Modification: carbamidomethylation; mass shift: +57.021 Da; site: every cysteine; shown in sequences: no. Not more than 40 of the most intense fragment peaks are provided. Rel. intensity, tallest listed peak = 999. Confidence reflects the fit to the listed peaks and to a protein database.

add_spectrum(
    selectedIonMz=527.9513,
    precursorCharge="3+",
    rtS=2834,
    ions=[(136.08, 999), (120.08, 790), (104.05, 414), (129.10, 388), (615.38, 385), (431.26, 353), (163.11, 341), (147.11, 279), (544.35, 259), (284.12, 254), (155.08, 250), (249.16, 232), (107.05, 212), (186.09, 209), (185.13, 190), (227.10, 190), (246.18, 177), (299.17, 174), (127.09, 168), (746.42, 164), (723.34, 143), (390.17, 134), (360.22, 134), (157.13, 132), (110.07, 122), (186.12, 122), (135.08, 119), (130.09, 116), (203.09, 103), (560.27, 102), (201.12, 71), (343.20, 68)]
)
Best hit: YLGPEYLMAIANVK
Chance of being right: 99%
Mods: none
Calculated mass: 1580.8273 Da
Backbone bonds with an ion: 9 of 13
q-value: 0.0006
Measured neutral mass: 1580.832 Da
Order not fixed by the main ion series: Y1-E5
Assigned peaks: 104.05 imm(M) | 127.09 internal-GP-CO | 129.10 y1-H2O | 130.09 y1-NH3 | 136.08 imm(Y) | 147.11 y1 | 155.08 internal-GP | 157.13 internal-AI-CO | 185.13 internal-AI | 186.09 internal-AN | 203.09 internal-MA | 227.10 internal-PE | 246.18 y2 | 249.16 a2 | 284.12 internal-GPE | 299.17 internal-IAN | 343.20 y3-NH3 | 360.22 y3 | 390.17 internal-PEY | 431.26 y4 | 544.35 y5 | 560.27 b5 | 615.38 y6 | 723.34 b6 | 746.42 y7

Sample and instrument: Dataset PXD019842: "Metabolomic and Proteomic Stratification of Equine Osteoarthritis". The analysed material came from Equus caballus. Sample conditions: material: synovial fluid; extract: native (no depletion). enzyme=trypsin. Data were collected on Q Exactive.